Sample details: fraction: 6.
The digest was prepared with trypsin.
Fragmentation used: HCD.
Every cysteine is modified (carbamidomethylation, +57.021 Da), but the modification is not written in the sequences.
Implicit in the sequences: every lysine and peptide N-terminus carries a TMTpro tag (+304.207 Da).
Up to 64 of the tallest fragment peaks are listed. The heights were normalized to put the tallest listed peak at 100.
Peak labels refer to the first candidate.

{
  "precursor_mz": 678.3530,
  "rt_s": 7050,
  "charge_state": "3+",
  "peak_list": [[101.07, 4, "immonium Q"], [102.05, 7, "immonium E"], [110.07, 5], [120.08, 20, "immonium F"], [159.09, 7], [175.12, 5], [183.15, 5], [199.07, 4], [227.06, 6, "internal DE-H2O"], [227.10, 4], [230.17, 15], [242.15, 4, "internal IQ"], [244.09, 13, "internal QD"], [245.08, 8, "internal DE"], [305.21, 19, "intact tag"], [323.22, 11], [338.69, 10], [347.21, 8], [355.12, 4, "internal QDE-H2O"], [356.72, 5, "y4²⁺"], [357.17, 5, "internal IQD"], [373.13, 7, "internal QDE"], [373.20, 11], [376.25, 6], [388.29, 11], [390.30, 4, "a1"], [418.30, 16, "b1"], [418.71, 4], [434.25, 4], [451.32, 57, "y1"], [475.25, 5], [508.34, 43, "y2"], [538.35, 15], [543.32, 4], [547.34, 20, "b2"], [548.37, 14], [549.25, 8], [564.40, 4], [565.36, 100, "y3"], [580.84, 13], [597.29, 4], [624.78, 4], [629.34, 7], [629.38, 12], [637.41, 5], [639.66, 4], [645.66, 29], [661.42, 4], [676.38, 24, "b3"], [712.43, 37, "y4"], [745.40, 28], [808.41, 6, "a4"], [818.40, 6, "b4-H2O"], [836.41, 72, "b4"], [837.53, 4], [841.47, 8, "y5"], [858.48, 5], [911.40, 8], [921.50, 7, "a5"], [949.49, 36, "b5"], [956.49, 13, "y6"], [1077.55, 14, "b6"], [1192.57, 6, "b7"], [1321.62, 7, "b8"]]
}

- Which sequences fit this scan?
  LEECIQDEFGGK
Certainty: secure
Other contenders: none found

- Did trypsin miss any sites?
  None present.

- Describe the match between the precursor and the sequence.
  m/z calculated: 678.3550. Resulting error: -3.0 ppm.

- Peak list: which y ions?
  y1, y2, y3, y4, y5 and y6.